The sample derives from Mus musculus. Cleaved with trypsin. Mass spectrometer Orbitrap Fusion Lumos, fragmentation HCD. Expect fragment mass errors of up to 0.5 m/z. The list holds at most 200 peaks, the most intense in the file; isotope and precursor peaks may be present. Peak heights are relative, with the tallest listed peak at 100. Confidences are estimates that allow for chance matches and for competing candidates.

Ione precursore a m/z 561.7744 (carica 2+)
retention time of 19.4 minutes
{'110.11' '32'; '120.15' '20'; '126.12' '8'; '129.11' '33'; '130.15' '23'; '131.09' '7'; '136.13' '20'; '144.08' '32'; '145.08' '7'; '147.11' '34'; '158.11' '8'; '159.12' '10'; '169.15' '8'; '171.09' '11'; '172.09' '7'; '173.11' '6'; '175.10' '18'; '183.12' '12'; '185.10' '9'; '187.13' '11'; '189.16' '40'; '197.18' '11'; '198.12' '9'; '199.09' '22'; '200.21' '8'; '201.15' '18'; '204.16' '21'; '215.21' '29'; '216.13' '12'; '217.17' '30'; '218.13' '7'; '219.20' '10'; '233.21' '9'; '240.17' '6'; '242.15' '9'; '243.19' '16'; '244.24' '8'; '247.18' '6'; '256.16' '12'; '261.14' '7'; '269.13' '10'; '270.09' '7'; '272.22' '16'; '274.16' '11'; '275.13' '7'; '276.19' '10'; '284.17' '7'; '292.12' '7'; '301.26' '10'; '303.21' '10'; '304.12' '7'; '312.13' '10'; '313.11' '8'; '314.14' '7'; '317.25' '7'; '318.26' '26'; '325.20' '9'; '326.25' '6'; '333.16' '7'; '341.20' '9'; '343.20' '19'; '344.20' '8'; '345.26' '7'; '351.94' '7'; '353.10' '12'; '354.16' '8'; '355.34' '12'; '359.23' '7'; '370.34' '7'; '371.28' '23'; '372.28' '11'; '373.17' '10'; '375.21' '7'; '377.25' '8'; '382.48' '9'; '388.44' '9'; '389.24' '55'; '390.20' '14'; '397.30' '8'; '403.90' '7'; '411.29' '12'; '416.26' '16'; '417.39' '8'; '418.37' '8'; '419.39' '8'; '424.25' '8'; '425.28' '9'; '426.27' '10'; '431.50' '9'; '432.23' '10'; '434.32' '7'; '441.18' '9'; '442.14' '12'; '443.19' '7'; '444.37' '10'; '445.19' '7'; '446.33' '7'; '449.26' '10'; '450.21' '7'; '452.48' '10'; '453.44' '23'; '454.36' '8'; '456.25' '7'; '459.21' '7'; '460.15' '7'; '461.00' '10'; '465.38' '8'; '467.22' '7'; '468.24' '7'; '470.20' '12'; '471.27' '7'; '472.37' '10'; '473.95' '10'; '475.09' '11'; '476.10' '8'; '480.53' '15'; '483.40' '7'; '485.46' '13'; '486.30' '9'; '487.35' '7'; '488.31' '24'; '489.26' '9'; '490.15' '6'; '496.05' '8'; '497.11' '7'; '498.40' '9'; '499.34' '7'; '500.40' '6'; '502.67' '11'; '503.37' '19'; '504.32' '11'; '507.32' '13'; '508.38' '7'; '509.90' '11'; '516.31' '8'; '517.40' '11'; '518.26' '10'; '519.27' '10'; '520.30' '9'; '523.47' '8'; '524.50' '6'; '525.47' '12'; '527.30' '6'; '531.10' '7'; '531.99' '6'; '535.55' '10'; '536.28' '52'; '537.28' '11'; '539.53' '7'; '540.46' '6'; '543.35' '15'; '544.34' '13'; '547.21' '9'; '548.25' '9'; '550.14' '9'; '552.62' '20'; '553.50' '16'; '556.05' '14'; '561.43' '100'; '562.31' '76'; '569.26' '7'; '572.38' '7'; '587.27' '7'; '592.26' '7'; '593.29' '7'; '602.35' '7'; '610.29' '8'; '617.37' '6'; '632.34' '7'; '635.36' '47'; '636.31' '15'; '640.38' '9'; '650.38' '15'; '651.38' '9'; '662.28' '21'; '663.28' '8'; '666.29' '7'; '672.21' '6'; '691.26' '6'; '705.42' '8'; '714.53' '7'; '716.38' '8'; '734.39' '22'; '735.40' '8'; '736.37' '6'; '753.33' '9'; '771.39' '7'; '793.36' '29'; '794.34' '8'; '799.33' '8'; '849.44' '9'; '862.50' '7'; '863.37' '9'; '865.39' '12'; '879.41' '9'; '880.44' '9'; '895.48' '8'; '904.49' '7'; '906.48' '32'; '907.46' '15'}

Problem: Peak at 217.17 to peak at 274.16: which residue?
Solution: Observed difference: 56.99. Matching residue: glycine (G). Residue mass: 57.02.

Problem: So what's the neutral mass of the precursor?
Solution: 1121.534 Da, obtained as 2 × (m/z − 1.00728).

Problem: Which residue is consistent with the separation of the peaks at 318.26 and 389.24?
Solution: The distance between the peaks is 70.98, which fits the residue mass of alanine (A), 71.04.

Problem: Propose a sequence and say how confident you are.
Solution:
1. DTGDVVFANGK (very high)

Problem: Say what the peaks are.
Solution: 120.15 Imm-F | 129.11 y1-H2O | 147.11 y1 | 189.16 a2 | 199.09 b2-H2O | 204.16 y2 | 217.17 b2 | 256.16 b3-H2O | 274.16 b3 | 318.26 y3 | 389.24 y4 | 390.20 y4 M+1 | 470.20 b5-H2O | 488.31 b5 | 489.26 b5 M+1 | 536.28 y5 | 537.28 y5 M+1 | 552.62 precursor-H2O(2+) | 569.26 b6-H2O | 587.27 b6 | 635.36 y6 | 636.31 y6 M+1 | 716.38 b7-H2O | 734.39 y7 | 735.40 y7 M+1 | 849.44 y8 | 906.48 y9 | 907.46 y9 M+1

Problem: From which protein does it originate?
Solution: Myelin regulatory factor (Myrf, Q3UR85), residues 651 to 661.

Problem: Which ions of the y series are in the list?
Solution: y1, y2, y3, y4, y5, y6, y7, y8 and y9.

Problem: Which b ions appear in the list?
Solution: b2, b3, b5 and b6.